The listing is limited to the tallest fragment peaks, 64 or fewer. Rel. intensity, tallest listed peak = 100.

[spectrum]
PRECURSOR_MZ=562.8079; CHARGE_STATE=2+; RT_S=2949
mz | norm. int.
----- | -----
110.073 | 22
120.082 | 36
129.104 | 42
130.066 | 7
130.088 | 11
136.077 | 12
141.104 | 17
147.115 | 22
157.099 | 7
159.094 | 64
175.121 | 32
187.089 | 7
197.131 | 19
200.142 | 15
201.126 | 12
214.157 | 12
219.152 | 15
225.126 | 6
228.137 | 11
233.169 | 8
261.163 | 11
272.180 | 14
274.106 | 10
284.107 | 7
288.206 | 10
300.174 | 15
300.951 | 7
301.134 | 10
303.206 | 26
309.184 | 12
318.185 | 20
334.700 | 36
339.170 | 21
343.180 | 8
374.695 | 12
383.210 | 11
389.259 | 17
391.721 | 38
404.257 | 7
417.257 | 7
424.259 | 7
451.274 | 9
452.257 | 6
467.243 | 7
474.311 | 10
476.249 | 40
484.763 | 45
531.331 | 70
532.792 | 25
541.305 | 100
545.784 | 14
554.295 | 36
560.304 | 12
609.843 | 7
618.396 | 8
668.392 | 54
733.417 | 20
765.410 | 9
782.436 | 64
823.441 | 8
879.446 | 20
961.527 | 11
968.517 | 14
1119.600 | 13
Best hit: [+43.0058]-LWNHGSVIR
ID confidence: highly likely
Competing matches: none
Precursor error: +11.2 ppm | Matched intensity: 48% | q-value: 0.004 | Source protein: Decarboxylating 6-phosphogluconate dehydrogenase (gnd, A0AB35G114) | Protein's organism: Leuconostoc gelidum | Precursor neutral mass: 1123.601 Da | Order not shown by the fragments: S6-V7
Assigned peaks: 531.331 = y5 | 159.094 = immonium W | 782.436 = y7 | 668.392 = y6 | 484.763 = y8^2 | 129.104 = a1 | 476.249 = y8-17^2 | 391.721 = y7^2 | 334.700 = y6^2 | 554.295 = parent-17^2 | 175.121 = y1 | 110.073 = immonium H | 968.517 = y8 | 383.210 = y7-17^2 | 301.134 = int WN | 474.311 = y4 | 288.206 = y2 | 765.410 = y7-17 | 343.180 = b2 | 157.099 = b1

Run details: Sample details: material: bacterial cells; medium: meat simulation medium; time: exponential growth phase. The digest was prepared with trypsin. Mass spectrometer: Q Exactive HF-X. Fragmentation method: HCD.